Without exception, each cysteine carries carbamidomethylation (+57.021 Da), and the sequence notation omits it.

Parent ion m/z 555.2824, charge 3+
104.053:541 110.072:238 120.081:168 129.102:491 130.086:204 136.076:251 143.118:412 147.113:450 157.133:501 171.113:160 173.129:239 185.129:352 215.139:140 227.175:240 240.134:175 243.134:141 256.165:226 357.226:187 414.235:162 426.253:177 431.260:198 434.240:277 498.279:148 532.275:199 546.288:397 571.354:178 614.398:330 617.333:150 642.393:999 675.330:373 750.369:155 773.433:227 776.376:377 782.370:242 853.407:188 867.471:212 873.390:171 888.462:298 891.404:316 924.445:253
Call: SIRITAMDTEDQGVK
Confidence: very strong
Mass error: +0.4 ppm
Matched intensity: 58%
Protein's organism: Homo sapiens
Peaks accounted for: M immonium at 104.053, y1-H2O+ at 129.102, y1-NH3+ at 130.086, y1+ at 147.113, a2+ at 173.129, internal IT at 215.139, b3+ at 357.226, y4-NH3+ at 414.235, y4+ at 431.260, y5+ at 546.288, b5+ at 571.354, a6+ at 614.398, b6+ at 642.393, y6+ at 675.330, b14-H2O++ at 750.369, b7+ at 773.433, y7+ at 776.376, y8-H2O+ at 873.390, b8+ at 888.462, y8+ at 891.404

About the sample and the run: Sampled organism(s): Homo sapiens. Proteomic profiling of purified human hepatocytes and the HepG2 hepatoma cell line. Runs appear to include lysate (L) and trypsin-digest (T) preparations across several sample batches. enzyme=trypsin. Peptide fragmentation: HCD.